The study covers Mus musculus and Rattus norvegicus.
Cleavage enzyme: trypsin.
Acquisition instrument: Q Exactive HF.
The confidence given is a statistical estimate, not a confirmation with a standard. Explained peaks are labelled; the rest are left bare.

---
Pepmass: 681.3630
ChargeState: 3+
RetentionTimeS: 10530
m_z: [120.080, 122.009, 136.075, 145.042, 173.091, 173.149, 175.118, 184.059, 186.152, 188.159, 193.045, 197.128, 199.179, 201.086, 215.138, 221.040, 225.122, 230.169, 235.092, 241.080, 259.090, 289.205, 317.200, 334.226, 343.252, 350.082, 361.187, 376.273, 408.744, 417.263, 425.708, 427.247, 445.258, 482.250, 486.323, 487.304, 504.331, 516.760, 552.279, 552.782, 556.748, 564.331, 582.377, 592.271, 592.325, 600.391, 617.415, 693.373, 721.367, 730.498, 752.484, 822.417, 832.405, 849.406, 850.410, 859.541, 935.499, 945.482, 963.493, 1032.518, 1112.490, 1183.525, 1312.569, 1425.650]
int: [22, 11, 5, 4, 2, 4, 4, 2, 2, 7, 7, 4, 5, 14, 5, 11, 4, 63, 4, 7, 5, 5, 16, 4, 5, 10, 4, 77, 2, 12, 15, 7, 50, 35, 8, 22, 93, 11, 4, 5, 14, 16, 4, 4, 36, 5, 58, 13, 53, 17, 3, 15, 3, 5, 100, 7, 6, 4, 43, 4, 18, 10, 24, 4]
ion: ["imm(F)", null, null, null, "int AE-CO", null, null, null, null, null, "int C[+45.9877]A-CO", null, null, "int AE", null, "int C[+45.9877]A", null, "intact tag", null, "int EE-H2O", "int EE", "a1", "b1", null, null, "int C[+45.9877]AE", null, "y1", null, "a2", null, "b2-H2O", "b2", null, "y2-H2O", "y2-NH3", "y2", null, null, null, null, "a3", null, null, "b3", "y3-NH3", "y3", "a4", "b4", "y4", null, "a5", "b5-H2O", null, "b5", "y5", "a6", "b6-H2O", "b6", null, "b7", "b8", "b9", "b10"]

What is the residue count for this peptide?
13 amino acid residues.

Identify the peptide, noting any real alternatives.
{"[+229.1629]-SQFEELC[+45.9877]AELLQK[+229.1629]": 0.90}

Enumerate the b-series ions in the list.
b1, b2, b3, b4, b5, b6, b7, b8, b9 and b10.